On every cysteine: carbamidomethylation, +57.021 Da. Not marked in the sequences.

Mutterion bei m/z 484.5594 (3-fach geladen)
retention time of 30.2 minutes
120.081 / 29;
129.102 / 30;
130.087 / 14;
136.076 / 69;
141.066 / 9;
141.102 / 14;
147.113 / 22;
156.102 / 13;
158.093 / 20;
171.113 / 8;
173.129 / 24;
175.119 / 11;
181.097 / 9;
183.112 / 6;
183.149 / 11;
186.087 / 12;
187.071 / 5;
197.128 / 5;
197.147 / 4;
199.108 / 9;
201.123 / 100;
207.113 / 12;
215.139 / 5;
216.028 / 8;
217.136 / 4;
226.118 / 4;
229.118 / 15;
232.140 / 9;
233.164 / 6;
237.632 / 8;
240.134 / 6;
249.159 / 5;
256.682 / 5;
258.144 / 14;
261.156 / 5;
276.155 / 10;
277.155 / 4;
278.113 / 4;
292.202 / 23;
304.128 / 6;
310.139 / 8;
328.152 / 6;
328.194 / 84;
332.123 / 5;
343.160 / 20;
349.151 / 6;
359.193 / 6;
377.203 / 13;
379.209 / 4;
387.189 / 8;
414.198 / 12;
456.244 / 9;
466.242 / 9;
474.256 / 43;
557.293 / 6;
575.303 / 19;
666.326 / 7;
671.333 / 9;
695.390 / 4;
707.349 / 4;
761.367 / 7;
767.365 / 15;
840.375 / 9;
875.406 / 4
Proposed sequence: DINAYNGETPTEK
Probability: 0.99
Other candidates: -
PTMs: none
Formula: C61H94N16O25
Monoisotopic mass: 1450.6576 Da
Intensity explained: 57%
Bonds covered: 10 of 12
Protein match: Peroxiredoxin-6 (Prdx6, O08709)
Protein's organism: Mus musculus
Order not shown by the fragments: D1-I2, G7-E8
Interpreted peaks:
y1-H2O 129.102
y1-NH3 130.087
Y immonium 136.076
y1 147.113
internal NA-CO 158.093
internal TP-CO 171.113
internal TP-H2O 181.097
internal NA 186.087
internal GE 187.071
internal TP 199.108
a2 201.123
b2 229.118
y4 2+ 237.632
y2-H2O 258.144
y2 276.155
internal YN 278.113
internal ETP-H2O 310.139
internal ETP 328.152
b3 343.160
internal NAY 349.151
y3-H2O 359.193
y3 377.203
b4 414.198
y4-H2O 456.244
y4 474.256
y5-H2O 557.293
y5 575.303
y7 761.367
y8 875.406

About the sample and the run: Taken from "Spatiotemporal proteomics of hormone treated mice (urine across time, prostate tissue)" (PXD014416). Sample organism: Mus musculus. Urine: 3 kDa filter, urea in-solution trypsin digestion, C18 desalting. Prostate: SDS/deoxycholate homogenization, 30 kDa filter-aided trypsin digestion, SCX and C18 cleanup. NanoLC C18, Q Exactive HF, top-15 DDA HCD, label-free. Digestion enzyme: trypsin. Fragmentation technique: HCD.